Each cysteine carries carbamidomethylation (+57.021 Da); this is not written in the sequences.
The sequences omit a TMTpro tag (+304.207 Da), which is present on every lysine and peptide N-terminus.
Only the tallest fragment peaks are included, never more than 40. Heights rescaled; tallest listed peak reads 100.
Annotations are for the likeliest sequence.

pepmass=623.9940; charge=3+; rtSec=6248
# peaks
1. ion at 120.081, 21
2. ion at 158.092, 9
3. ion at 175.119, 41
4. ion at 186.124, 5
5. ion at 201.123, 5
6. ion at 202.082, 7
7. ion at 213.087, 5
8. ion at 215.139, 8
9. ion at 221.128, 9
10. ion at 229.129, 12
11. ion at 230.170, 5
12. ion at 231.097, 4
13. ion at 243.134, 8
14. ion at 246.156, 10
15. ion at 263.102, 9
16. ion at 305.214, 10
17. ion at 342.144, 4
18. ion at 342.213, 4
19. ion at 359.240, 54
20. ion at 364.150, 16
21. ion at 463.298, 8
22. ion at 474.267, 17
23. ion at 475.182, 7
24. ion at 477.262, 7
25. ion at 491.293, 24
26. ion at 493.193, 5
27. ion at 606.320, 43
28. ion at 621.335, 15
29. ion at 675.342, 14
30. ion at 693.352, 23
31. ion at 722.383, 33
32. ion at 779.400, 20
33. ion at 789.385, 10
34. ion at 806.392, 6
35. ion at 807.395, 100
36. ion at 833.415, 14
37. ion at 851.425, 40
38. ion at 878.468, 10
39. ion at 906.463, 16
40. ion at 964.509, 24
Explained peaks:
* 807.395 = b4
* 359.240 = y3
* 606.320 = b2
* 175.119 = y1
* 851.425 = y7
* 722.383 = y6
* 964.509 = y8
* 491.293 = b1
* 693.352 = b3
* 120.081 = imm(F)
* 779.400 = a4
* 474.267 = y4
* 364.150 = int. TFD
* 906.463 = b5
* 621.335 = y5
* 675.342 = b3-H2O
* 833.415 = y7-H2O
* 229.129 = y2-NH3
* 305.214 = cleaved tag
* 789.385 = b4-H2O
* 246.156 = y2
* 878.468 = a5
* 263.102 = int. FD
* 158.092 = y1-NH3
* 243.134 = int. IE
* 215.139 = int. IE-CO
* 463.298 = a1
* 202.082 = int. SN
* 493.193 = int. ETFD
* 213.087 = int. ET-H2O
* 342.213 = y3-NH3
* 231.097 = int. ET
Ranked matches:
1. WDSNVIETFDIAR, 99%
Modifications: only the fixed ones | Calculated mass: 1868.9593 Da | Intensity explained: 93% | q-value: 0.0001 | Stretches of unproven order: none

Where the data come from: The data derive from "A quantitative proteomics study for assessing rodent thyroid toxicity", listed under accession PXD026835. Sample: Rattus norvegicus. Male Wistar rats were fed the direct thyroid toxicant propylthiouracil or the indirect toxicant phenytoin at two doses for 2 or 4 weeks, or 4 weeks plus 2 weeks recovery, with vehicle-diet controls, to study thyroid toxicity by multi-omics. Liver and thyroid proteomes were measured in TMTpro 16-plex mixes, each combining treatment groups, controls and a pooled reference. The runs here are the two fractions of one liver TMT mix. Sample conditions: strain: Wistar (RjHan:WI), male; material: liver; fraction: 2. Proteolysis: trypsin. Instrument: Q Exactive HF; fragmentation: HCD.